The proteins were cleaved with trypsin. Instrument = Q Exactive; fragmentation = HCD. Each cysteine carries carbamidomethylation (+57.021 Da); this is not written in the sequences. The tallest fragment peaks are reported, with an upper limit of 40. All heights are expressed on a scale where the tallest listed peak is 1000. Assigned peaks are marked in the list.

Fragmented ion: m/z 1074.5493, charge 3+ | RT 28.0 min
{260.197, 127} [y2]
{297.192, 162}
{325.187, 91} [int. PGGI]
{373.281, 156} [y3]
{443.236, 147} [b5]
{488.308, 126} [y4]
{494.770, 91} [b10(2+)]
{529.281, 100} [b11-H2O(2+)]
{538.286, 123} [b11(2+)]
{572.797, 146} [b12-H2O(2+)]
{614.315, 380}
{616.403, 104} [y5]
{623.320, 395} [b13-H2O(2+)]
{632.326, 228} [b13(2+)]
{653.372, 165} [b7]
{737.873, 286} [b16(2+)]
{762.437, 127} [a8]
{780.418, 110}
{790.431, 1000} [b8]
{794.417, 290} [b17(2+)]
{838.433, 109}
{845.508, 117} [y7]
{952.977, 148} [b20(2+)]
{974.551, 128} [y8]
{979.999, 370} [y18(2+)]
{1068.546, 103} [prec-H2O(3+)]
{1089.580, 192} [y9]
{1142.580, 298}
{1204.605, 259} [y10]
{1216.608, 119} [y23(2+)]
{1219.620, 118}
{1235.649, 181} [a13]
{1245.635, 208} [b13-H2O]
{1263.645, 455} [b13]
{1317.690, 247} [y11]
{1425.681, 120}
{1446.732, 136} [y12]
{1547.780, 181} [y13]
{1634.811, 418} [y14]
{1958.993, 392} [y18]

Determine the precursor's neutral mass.
By the relation M = (m/z − 1.00728) × 3, M is 3220.626 Da.

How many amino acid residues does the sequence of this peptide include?
31 residues long.

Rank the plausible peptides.
ATGGRPIHPTSSTPGGISTELDDETQKDLLK (0.99)

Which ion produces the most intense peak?
mz=790.431; ion=b8; description=the first 8 residues (ATGGRPIH), charge 1+